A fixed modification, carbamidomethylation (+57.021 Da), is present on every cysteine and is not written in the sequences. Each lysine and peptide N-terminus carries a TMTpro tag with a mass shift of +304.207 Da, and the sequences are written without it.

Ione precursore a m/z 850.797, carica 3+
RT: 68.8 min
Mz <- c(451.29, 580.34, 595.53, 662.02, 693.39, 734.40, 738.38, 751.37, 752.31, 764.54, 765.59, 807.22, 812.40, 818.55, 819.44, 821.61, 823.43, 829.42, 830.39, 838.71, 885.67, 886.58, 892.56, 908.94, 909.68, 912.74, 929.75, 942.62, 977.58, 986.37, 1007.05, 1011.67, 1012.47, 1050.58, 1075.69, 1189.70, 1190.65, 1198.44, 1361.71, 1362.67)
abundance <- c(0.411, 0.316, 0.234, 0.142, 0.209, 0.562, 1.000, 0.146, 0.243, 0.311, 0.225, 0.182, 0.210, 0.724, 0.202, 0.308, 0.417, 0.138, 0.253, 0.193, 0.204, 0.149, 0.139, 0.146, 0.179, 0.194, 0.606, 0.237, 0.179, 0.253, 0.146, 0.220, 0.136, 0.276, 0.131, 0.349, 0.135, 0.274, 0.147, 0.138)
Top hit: EGSGVLPCVGTPAEQALEK
Confidence: 90%
Also possible: none in contention
Modified residues: only the fixed ones; Calculated monoisotopic mass: 2549.3656 Da; Bond coverage: 7 of 18; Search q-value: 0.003; Species: Homo sapiens; Cleavage: one end was not made by the enzyme
Annotation: 451.29 y1 | 580.34 y2 | 595.53 y8^2 | 693.39 y3 | 734.40 b5 | 764.54 y4 | 829.42 b6-H2O | 830.39 b14^2 | 892.56 y5 | 908.94 y14^2 | 929.75 b16^2 | 1189.70 y8 | 1190.65 y8 M+1 | 1361.71 b11 | 1362.67 b11 M+1

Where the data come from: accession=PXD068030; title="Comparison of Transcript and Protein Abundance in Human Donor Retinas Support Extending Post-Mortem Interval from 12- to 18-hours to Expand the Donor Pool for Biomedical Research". Species of origin: Homo sapiens. Conditions of this sample: material: retina (macular punch inferior to fovea); mixed in multiplex: post-mortem interval 12 h and 18 h, 7 donors; fraction: high pH fraction 23% acetonitrile. Digestion enzyme: trypsin. Spectra were recorded on Orbitrap Eclipse using CID fragmentation. Fragment masses are of low resolution, good to about 0.5 m/z.